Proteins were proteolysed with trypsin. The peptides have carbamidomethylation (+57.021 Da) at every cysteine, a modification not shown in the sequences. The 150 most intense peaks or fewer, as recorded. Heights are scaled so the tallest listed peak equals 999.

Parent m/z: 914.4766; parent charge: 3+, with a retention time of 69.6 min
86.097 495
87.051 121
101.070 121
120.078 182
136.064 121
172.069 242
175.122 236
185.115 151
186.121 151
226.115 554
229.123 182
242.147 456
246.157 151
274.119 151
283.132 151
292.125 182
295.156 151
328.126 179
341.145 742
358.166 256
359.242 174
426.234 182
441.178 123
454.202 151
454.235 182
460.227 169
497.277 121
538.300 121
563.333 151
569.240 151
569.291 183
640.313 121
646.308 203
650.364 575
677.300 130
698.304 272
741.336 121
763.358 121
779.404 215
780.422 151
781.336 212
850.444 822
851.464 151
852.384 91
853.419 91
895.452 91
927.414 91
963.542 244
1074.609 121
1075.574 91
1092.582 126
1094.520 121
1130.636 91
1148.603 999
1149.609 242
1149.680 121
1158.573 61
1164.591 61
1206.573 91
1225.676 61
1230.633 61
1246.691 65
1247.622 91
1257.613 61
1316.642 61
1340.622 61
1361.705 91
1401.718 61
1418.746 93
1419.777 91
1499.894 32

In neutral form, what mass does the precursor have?
Applying (m/z − 1.00728) × 3 yields 2740.408 Da.

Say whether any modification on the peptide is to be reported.
No.

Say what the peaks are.
1148.60: y11 | 850.44: y8 | 341.15: internal PQD | 650.36: y6 | 226.12: internal PQ | 86.10: L/I immonium | 242.15: b3 | 698.30: internal PQDIDE | 358.17: internal IDE | 963.54: y9 | 172.07: internal GN | 1149.61: y11 M+1 | 175.12: y1 | 779.40: y7 | 292.13: internal SGF | 120.08: F immonium | 229.12: internal DI | 454.24: internal PQDI | 359.24: y3 | 563.33: y5 | 246.16: y2 | 274.12: internal SGF-H2O | 538.30: b6 | 101.07: a2 | 1094.52: b11-NH3 | 1418.75: y14 | 1361.71: y13 | 1230.63: y12-NH3 | 1401.72: y14-NH3

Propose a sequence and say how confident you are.
- AGIAPQDIDETIVGNVGQIAESGFIAR - 0.99